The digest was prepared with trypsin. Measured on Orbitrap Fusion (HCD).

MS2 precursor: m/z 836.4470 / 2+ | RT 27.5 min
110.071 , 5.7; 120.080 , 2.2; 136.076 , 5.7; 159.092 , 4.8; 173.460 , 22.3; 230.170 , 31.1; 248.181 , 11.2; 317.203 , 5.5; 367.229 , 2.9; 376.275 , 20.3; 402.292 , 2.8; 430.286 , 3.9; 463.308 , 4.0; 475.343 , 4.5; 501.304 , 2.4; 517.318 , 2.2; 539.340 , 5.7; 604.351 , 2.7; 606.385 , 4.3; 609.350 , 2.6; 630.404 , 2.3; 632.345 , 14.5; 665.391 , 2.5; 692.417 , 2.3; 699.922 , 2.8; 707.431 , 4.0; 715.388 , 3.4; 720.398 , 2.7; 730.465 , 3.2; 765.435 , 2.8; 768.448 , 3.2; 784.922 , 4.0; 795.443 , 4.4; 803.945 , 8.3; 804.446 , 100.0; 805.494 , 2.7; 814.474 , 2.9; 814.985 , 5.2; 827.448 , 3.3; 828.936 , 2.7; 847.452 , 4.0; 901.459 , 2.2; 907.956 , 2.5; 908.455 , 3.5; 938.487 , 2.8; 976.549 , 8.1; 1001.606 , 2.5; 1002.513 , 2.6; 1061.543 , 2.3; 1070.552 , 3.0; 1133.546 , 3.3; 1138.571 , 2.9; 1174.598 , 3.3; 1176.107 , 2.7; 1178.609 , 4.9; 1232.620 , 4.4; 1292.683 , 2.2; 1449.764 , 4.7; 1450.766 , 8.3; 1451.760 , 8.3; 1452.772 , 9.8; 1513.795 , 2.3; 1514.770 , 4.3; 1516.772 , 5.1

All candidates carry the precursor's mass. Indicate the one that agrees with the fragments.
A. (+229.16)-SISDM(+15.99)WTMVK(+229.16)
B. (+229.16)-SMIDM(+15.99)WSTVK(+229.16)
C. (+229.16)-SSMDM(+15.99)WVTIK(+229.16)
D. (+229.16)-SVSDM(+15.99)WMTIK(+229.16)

A fits best.

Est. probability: 99%
Peaks accounted for:
159.092 imm(W)
230.170 tag ion
317.203 b1
376.275 y1
402.292 a2
430.286 b2
475.343 y2
517.318 b3
604.351 a4
606.385 y3
632.345 b4
707.431 y4
804.446 prec-CH4SO 2+
827.448 prec-H2O 2+
901.459 b6-CH4SO
976.549 y6-CH4SO
1002.513 b7-CH4SO
1133.546 b8-CH4SO
1178.609 y8-CH4SO
1232.620 b9-CH4SO